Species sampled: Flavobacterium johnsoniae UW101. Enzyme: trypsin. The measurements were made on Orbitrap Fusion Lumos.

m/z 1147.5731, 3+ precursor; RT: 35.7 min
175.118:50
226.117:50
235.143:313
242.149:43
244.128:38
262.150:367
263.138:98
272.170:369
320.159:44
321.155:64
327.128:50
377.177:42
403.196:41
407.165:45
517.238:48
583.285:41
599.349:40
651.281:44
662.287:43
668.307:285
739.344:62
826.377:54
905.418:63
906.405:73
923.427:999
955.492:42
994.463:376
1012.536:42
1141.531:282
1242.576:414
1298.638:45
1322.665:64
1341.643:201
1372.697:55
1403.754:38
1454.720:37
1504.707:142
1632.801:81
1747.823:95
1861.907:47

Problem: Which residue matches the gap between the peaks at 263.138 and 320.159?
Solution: A difference of 57.021 is observed; it matches glycine (G), residue mass 57.021.

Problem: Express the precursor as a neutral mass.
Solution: Subtract 1.00728 from the m/z and multiply the result by 3: 3439.697 Da.

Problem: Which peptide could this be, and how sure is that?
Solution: YVGSGFSVGLQGSVNKIDKYVTFAPSAPGHDSR (99%)

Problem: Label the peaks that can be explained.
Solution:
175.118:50 y1
226.117:50 int. APG
235.143:313 a2
242.149:43 unassigned
244.128:38 int. DK
262.150:367 y2
263.138:98 b2
272.170:369 unassigned
320.159:44 b3
321.155:64 unassigned
327.128:50 unassigned
377.177:42 y3
403.196:41 int. FAPS
407.165:45 int. PGHD
517.238:48 unassigned
583.285:41 unassigned
599.349:40 unassigned
651.281:44 y6-NH3
662.287:43 unassigned
668.307:285 y6
739.344:62 y7
826.377:54 y8
905.418:63 y9-H2O
906.405:73 y9-NH3
923.427:999 y9
955.492:42 unassigned
994.463:376 y10
1012.536:42 unassigned
1141.531:282 y11
1242.576:414 y12
1298.638:45 unassigned
1322.665:64 y25^2
1341.643:201 y13
1372.697:55 unassigned
1403.754:38 unassigned
1454.720:37 unassigned
1504.707:142 y14
1632.801:81 y15
1747.823:95 y16
1861.907:47 unassigned
Probably mixed in: AGIAPLTTDGVNASAGGVQINDPR [z=2] - 242.149 is b3, 272.170 is y2, 955.492 is y9, 1298.638 is y13, 1454.720 is y15